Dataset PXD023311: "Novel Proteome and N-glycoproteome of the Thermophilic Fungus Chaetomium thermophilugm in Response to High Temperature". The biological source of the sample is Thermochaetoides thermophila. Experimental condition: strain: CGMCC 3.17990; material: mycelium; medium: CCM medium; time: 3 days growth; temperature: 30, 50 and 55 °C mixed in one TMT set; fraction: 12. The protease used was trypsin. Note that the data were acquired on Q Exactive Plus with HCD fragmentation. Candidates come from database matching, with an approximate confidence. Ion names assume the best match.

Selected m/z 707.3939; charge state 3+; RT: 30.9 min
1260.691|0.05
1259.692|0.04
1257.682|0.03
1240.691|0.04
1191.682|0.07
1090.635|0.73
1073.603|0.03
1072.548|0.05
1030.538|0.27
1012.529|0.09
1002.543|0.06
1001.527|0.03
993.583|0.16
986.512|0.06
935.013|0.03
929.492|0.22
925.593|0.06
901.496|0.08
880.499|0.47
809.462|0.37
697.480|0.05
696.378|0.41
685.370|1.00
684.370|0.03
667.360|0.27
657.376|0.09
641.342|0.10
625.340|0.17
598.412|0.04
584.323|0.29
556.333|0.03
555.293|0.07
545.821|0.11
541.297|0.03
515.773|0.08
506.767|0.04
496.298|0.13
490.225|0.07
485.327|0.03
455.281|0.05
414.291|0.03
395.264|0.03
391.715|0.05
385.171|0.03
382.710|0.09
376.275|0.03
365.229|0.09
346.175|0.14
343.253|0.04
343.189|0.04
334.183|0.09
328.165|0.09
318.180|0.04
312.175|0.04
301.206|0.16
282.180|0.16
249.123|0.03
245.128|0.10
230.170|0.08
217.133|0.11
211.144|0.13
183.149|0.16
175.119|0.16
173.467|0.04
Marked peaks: y1+ = 175.119 | y2+ = 312.175 | y4+ = 496.298 | y5+ = 625.340 | y6+ = 696.378 | y7+ = 809.462 | y8+ = 880.499 | y9+ = 993.583 | y10+ = 1090.635 | y10++ = 545.821 | y11+ = 1191.682 | b1+ = 301.206 | b3+ = 455.281 | b4+ = 584.323 | b5+ = 685.370 | b7+ = 929.492 | b8+ = 1030.538 | y10-NH3+ = 1073.603 | b5-H2O+ = 667.360 | b8-H2O+ = 1012.529 | a5+ = 657.376 | a7+ = 901.496 | a8+ = 1002.543 | PL-CO internal = 183.149 | PL internal = 211.144 | PF-CO internal = 217.133 | PF internal = 245.128 | FT internal = 249.123 | PLA internal = 282.180 | TPF-H2O internal = 328.165 | TPF internal = 346.175 | PGET internal = 385.171 | PLAL internal = 395.264 | intact tag = 230.170
Best candidate: [TMT6plex]-APGETPFTPLALAELAHR (0.99)
Modified residues: a TMT 6/10/11-plex tag on the N-terminus; Monoisotopic mass: 2119.1629 Da; Mass error: -1.4 ppm; Share of listed intensity explained: 81%; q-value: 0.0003; Protein match: Succinate-semialdehyde dehydrogenase (CTHT_0073510, G0SHV5); Protein's organism: Chaetomium thermophilum; Residues the ladder does not order: P2-G3, P6-F7, L15-A16